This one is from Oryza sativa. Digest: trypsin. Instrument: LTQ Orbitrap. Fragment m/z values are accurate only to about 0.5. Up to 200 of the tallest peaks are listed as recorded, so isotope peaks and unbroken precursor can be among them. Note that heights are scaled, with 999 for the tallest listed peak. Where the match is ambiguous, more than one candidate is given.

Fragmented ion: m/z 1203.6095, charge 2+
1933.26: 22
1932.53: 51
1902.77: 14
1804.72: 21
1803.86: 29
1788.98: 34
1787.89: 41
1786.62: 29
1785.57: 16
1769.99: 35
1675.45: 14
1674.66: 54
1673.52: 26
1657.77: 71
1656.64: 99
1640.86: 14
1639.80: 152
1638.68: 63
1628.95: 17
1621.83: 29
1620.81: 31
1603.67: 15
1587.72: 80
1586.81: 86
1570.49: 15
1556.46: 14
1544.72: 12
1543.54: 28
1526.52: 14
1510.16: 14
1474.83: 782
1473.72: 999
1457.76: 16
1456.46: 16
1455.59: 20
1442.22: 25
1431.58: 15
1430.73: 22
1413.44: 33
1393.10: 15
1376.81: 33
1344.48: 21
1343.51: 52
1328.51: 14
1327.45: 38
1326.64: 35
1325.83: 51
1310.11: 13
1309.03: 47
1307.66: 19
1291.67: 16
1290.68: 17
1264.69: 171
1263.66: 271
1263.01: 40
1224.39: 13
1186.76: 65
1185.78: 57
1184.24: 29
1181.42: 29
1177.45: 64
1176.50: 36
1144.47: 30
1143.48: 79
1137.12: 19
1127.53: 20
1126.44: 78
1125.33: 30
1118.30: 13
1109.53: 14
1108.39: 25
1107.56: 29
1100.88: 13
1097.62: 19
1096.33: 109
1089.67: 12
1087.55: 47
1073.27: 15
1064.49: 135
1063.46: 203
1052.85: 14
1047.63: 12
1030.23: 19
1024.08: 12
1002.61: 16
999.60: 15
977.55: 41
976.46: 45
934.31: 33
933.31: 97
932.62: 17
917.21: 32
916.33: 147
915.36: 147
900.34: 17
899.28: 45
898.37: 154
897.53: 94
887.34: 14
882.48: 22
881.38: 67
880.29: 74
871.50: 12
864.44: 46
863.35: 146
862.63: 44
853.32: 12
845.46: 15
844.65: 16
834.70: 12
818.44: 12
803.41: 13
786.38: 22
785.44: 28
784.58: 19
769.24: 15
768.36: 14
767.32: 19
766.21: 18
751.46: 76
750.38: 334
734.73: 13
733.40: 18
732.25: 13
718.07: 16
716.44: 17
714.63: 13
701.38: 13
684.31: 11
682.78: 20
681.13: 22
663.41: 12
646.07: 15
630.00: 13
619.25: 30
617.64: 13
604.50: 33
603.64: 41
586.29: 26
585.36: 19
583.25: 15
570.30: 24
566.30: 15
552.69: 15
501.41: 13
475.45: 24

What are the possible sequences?
SQSSNDNSLPISLSLIFQNVDK
How sure: very high, 99%

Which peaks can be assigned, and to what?
ion	m/z
b6	619.25
y6	750.38
y6 13C	751.46
y7	863.35
y7 13C	864.44
b9-H2O	915.36
b9	933.31
b9 13C	934.31
y8	976.46
y9	1063.46
y9 13C	1064.49
y20++	1096.33
b11-H2O	1125.33
b11-NH3	1126.44
b11-NH3 13C	1127.53
b11	1143.48
b11 13C	1144.47
y10	1176.50
y11	1263.66
y11 13C	1264.69
b13	1343.51
b13 13C	1344.48
y12	1376.81
y13	1473.72
y13 13C	1474.83
b15	1543.54
b15 13C	1544.72
y14	1586.81
y14 13C	1587.72
b16-H2O	1638.68
b16-NH3	1639.80
b16-NH3 13C	1640.86
b16	1656.64
b16 13C	1657.77
y16	1787.89
y16 13C	1788.98
b17	1803.86
b17 13C	1804.72

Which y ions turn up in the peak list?
y6, y7, y8, y9, y10, y11, y12, y13, y14, y16 and y20.

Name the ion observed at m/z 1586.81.
m/z 1586.81 is labelled y14, which refers to the last 14 residues (LPISLSLIFQNVDK), charge 1+.

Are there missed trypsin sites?
Count: 0.